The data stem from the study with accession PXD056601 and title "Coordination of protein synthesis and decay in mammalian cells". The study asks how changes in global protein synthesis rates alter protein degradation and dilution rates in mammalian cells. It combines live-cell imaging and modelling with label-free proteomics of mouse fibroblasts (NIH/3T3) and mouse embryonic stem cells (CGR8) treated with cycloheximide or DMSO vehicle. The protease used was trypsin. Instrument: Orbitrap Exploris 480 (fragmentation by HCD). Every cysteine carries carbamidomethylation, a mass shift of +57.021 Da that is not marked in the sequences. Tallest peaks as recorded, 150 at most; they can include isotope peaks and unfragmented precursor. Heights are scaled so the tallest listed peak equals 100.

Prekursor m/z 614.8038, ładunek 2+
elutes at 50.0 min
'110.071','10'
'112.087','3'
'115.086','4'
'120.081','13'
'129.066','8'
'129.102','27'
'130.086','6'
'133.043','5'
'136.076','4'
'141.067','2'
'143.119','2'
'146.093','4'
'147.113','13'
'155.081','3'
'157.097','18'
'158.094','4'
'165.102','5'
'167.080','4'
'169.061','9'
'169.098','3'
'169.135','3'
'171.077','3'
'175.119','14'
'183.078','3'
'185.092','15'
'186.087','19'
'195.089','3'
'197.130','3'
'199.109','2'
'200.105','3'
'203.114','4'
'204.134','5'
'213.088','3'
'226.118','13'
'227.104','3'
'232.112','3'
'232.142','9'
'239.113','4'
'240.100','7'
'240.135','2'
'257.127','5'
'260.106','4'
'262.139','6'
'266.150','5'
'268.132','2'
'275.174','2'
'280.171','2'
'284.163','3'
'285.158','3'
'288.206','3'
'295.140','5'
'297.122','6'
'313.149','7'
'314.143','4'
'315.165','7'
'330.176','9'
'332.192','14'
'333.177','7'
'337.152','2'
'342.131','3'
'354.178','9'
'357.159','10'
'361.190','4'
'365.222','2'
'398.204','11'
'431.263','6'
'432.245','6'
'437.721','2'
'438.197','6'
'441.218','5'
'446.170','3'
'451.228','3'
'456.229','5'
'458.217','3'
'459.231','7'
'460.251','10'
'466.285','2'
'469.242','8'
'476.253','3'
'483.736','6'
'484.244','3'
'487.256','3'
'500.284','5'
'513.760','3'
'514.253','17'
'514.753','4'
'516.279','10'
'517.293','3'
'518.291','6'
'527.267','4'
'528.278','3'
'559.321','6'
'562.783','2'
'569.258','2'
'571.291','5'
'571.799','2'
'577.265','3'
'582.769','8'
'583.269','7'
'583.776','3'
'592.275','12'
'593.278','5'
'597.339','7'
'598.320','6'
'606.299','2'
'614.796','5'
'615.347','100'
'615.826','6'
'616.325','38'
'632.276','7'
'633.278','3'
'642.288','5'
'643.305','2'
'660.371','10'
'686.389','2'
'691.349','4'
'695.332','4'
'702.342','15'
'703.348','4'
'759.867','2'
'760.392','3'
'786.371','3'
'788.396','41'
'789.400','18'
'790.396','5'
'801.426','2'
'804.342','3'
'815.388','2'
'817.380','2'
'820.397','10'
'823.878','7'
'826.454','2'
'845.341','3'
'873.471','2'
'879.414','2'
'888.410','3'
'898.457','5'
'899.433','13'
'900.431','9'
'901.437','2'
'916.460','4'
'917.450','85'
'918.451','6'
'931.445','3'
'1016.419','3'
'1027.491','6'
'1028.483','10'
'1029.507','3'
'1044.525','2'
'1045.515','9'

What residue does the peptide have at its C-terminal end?
Lysine [K].

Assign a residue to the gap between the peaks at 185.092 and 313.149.
The difference is 128.057, which corresponds to glutamine (Q), residue mass 128.059.

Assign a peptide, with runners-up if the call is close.
1. SPQQPVCVADK (confidence 99%)

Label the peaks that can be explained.
147.11 = y1 | 262.14 = y2 | 333.18 = y3 | 432.25 = y4 | 592.28 = y5 | 691.35 = y6 | 788.40 = y7 | 916.46 = y8 | 571.29 = y10++ | 185.09 = b2 | 313.15 = b3 | 129.10 = y1-H2O | 130.09 = y1-NH3 | 315.17 = y3-H2O | 899.43 = y8-NH3 | 1027.49 = y9-NH3 | 513.76 = y9-H2O++ | 167.08 = b2-H2O | 295.14 = b3-H2O | 157.10 = a2 | 285.16 = a3 | 354.18 = internal-PQQ | 357.16 = internal-PVC | 446.17 = internal-CVAD | 451.23 = internal-PQQP | 456.23 = internal-PVCV | 527.27 = internal-PVCVA | 642.29 = internal-PVCVAD | 133.04 = imm(C(cam)) | 593.28 = y5 M+1 | 789.40 = y7 M+1 | 790.40 = y7 M+2 | 900.43 = y8-NH3 M+1 | 901.44 = y8-NH3 M+2
Likely interfering peptide: GQQPCTVVEGR/2 at m/z 615.80, with 175.12 = y1 | 186.09 = b2 | 232.14 = y2 | 314.14 = b3 | 460.25 = y4 | 559.32 = y5 | 660.37 = y6 | 820.40 = y7 | 917.45 = y8 | 1045.52 = y9